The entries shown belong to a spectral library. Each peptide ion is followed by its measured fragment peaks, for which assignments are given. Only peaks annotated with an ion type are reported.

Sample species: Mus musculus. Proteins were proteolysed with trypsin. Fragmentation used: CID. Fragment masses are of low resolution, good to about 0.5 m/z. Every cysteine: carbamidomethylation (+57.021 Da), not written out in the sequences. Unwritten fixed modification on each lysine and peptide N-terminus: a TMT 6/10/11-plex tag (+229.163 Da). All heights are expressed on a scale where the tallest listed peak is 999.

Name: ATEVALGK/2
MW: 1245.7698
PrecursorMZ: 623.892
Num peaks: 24
273.2 54 a1
301.3 150 b1
358.1 44 y1-H2O
376.3 287 y1
402.2 65 b2
433.2 514 y2
503.2 47 a3
531.2 441 b3
532.3 97 b3 isotope
546.3 306 y3
547.5 33 y3 isotope
612.3 39 b4-H2O
615.0 999 precursor-H2O(2+)
617.5 661 y4
630.3 232 b4
673.3 38 a5
701.2 278 b5
702.1 65 b5 isotope
716.4 328 y5
814.3 389 b6
827.4 41 y6-H2O
845.4 138 y6
946.5 393 y7
947.4 47 y7 isotope
Chance of being right: 0.99

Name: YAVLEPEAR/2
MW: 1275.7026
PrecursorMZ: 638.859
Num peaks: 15
246.1 380 y2
393.2 101 b1
455.0 73 y4-NH3
464.1 110 b2
472.1 684 y4
473.1 53 y4 isotope
563.1 134 b3
629.7 525 precursor-H2O(2+)
676.2 130 b4
805.2 999 b5
806.2 84 b5 isotope
813.2 86 y7
884.3 147 y8
1031.3 718 b7
1102.4 68 b8
Chance of being right: 0.99

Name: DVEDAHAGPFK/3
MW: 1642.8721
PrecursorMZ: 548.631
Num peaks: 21
310.8 92 y3(2+)
376.2 84 y1
434.7 138 y6-NH3(2+)
443.2 45 y6(2+)
448.8 665 b6(2+)
478.7 999 y7(2+)
484.2 712 b7(2+)
512.9 697 b8(2+)
527.1 86 y8-H2O(2+)
542.5 313 precursor-H2O(3+)
620.2 338 y3
621.3 66 y3 isotope
634.7 31 b10(2+)
677.2 567 y4
688.1 565 b4
689.1 98 b4 isotope
748.2 297 y5
749.2 95 y5 isotope
759.1 189 b5
760.1 50 b5 isotope
896.1 66 b6
Chance of being right: 0.99

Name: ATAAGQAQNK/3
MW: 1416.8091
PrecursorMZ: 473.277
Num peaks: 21
301.2 141 b5(2+) or b1
309.8 205 y3(2+)
345.2 165 y4(2+)
365.2 234 b6(2+)
376.2 498 y1
377.2 47 y1 isotope
400.8 841 b7(2+)
409.3 247 y5(2+)
438.2 581 y6(2+)
445.2 93 a3
467.3 999 precursor-H2O(3+)
490.2 446 y2
491.2 71 y2 isotope
521.7 527 b9(2+)
544.2 82 b4
601.2 200 b5
618.1 235 y3
619.3 42 y3 isotope
729.2 214 b6
730.2 48 b6 isotope
800.4 97 b7
Chance of being right: 0.99

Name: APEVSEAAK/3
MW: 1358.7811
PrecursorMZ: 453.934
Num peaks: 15
324.3 44 y4(2+)
348.3 108 b5-H2O(2+)
358.3 133 y1-H2O or y5-H2O(2+)
367.7 75 y5(2+)
376.2 544 y1
377.3 86 y1 isotope
412.7 849 b6-H2O(2+)
421.6 347 b6(2+)
447.3 616 y2
492.8 999 b8(2+)
518.2 190 y3
519.2 45 y3 isotope
626.2 162 b4
627.2 54 b4 isotope
713.2 37 b5
Chance of being right: 0.99